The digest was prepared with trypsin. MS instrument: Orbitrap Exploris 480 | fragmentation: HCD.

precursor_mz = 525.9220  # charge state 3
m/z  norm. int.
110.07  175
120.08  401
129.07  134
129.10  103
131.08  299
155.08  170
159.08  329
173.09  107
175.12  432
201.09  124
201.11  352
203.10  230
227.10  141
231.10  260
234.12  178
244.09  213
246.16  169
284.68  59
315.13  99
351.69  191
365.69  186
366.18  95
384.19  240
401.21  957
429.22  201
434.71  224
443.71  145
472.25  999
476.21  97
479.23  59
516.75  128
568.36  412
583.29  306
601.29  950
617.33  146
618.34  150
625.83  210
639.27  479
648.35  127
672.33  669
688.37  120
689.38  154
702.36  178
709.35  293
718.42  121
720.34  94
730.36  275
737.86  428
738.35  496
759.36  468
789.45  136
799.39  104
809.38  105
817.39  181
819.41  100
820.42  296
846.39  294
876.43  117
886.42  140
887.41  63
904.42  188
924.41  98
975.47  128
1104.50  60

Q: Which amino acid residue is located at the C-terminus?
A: That is arginine (R).

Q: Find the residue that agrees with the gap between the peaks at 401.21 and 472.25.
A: Observed 71.04, residue mass 71.04, matched to alanine (A).

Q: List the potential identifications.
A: TGNRPGFSSAEAPER
ID confidence: almost certain, 99%

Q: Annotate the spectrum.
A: y4 (472.25), y3 (401.21), y5 (601.29), y6 (672.33), y14++ 13C (738.35), y7 (759.36), y1 (175.12), y14++ (737.86), imm(F) (120.08), y3++ (201.11), b2 (159.08), a2 (131.08), y8 (846.39), y13++ (709.35), b7 (730.36), y3-NH3 (384.19), b4 (429.22), b9 (904.42), b7++ (365.69), b8 (817.39), a7 (702.36), int. PG (155.08), b9-H2O++ (443.71), int. PE (227.10), b9-H2O (886.42), b10 (975.47), int. AE (201.09), a9 (876.43), int. AE-CO (173.09), b8-H2O (799.39), b11 (1104.50), b10-H2O++ (479.23)

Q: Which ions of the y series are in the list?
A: y1, y3, y4, y5, y6, y7, y8, y13 and y14.

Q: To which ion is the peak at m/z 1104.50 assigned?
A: Peak at m/z 1104.50, assigned b11: the first 11 residues (TGNRPGFSSAE), charge 1+.